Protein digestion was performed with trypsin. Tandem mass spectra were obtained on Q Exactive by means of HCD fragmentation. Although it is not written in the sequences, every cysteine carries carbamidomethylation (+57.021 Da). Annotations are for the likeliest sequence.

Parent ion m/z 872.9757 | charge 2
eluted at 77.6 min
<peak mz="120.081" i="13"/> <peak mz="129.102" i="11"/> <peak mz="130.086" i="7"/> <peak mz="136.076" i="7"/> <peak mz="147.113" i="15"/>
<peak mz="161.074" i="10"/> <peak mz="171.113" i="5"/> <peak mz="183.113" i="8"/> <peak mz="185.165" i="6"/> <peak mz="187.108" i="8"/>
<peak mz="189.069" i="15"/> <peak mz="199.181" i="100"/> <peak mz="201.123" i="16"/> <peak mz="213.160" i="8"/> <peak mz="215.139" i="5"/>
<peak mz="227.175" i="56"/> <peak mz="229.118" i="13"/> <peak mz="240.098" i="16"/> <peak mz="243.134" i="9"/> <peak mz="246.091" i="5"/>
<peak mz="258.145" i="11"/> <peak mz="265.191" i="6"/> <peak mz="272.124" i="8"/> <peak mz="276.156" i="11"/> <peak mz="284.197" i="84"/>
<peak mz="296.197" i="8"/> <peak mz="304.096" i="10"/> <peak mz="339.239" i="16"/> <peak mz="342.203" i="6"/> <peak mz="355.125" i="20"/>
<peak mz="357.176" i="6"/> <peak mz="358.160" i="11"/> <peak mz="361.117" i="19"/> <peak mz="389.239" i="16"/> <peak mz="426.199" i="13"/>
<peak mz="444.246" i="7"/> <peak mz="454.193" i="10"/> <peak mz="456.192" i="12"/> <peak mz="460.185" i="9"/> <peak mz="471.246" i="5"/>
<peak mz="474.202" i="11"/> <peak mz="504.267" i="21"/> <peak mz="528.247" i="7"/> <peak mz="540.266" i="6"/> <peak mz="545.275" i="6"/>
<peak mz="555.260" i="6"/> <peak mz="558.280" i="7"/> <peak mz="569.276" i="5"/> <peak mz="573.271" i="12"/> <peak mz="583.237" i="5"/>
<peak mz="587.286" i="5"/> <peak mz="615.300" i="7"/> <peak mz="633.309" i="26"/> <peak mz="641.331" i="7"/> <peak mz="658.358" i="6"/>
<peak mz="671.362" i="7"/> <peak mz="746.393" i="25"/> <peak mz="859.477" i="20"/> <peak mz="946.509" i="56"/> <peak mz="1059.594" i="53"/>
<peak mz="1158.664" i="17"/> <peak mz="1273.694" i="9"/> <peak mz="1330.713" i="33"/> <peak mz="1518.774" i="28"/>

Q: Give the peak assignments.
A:
y1 147.113
y2 276.156
y3 389.239
y4 504.267
y5 633.309
y6 746.393
y7 859.477
y8 946.509
y9 1059.594
y10 1158.664
y11 1273.694
y12 1330.713
y14 1518.774
b2 227.175
b3 284.197
b6 587.286
y1-H2O 129.102
y1-NH3 130.086
y2-H2O 258.145
y5-H2O 615.300
b6-H2O 569.276
a2 199.181
internal-GM-CO 161.074
internal-LG 171.113
internal-LS-H2O 183.113
internal-VL-CO 185.165
internal-GM 189.069
internal-LS 201.123
internal-VL 213.160
internal-IE-CO 215.139
internal-DL 229.118
internal-IE 243.134
internal-GMG 246.091
internal-GDV 272.124
internal-MGD 304.096
internal-IED 358.160
internal-GMGD 361.117
internal-LIED 471.246

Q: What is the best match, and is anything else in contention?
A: ILGMGDVLSLIEDLEK [99%]

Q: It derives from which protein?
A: Signal recognition particle protein (ffh, B6EGB8), residues 294 to 309.

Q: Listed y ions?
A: y1, y2, y3, y4, y5, y6, y7, y8, y9, y10, y11, y12 and y14.

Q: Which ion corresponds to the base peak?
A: m/z 199.181 = a2; the first 2 residues (IL), charge 1+, minus CO.